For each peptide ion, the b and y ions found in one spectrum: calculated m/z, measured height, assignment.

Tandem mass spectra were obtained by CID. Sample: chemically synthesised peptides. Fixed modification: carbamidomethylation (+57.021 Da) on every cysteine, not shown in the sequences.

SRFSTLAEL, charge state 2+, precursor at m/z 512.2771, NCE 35
244.14:50 b2, 261.14:110 y2, 332.18:110 y3, 382.21:80 b7^2, 391.21:30 b3, 445.27:60 y4,
446.73:1000 b8^2, 478.24:30 b4, 546.31:20 y5, 579.29:80 b5, 633.35:40 y6, 692.37:280 b6,
763.41:470 b7, 780.41:50 y7, 892.45:460 b8

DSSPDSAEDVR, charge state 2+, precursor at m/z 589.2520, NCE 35
175.12:20 y1, 203.07:10 b2, 274.19:250 y2, 290.10:30 b3, 389.21:70 y3, 444.71:1000 y8^2,
488.22:620 y9^2, 502.18:20 b5, 518.26:120 y4, 531.74:20 y10^2, 660.25:40 b7, 676.33:100 y6,
789.29:30 b8, 791.35:60 y7, 888.41:590 y8, 904.32:80 b9, 975.44:80 y9, 1003.39:30 b10

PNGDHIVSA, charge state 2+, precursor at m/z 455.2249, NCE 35
177.09:60 y2, 276.16:20 y3, 317.65:50 b6^2, 367.19:80 b7^2, 384.15:10 b4, 389.24:10 y4,
410.70:1000 b8^2, 521.21:20 b5, 634.29:70 b6, 698.35:20 y7, 733.36:100 b7